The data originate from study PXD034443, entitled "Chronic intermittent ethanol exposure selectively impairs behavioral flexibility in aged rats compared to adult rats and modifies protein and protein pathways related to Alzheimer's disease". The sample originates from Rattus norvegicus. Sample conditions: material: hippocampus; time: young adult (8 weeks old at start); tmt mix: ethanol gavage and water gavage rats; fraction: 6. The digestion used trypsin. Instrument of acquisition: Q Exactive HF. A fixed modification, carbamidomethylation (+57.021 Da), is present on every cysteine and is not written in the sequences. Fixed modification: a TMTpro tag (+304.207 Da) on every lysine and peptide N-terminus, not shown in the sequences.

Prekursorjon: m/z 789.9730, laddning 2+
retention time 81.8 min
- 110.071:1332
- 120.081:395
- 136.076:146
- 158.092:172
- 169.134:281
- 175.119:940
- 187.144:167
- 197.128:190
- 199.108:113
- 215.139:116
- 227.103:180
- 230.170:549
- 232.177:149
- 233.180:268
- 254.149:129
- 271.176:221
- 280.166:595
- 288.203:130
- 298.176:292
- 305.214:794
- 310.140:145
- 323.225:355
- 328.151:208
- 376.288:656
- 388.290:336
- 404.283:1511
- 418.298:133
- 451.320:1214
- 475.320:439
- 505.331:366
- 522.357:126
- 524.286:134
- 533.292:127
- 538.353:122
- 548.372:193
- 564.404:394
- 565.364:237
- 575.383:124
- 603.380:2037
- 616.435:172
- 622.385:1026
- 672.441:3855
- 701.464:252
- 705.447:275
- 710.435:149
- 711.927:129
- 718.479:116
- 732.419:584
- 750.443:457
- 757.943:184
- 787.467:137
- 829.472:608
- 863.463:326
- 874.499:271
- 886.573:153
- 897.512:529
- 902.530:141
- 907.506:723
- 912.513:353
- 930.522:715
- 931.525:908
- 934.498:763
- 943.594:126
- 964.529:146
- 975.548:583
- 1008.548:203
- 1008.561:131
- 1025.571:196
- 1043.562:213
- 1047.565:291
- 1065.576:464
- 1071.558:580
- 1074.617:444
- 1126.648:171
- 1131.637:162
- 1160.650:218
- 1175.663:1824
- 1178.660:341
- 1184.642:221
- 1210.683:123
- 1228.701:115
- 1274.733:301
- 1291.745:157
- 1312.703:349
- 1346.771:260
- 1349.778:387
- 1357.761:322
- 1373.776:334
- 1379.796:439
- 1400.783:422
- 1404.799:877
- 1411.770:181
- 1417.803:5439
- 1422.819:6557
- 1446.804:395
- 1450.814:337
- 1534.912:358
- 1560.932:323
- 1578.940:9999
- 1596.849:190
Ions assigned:
175.119  y1 +R
288.203  y2 +I
672.441  y6
787.467  y7 +D
874.499  y8 +S
975.548  y9 +T
1074.617  y10 +V
1175.663  y11 +T
404.283  b1 +V
505.331  b2 +T
705.447  b4 +VT
907.506  b6 +SD
964.529  b7 +G
1065.576  b8 +T
1178.660  b9 +L
1291.745  b10 +I
158.092  y1-NH3
271.176  y2-NH3
1047.565  b8-H2O
1160.650  b9-H2O
376.288  a1
1578.940  p
305.214  intact tag
Proposed sequence: VTVTSDGTLIIR
Assignment confidence: almost certain, 99%
Alternatives: none in contention
Modifications: only the fixed ones; Molecular formula: C63[13C]7H124N16[15N]2O22; Monoisotopic mass: 1577.9313 Da; Precursor error: +0.1 ppm; Intensity explained: 39%; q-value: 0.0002; From protein: Contactin-2 (Cntn2, P22063); Protein positions: 467-478; Neutral mass: 1577.931 Da; Order not shown by the fragments: none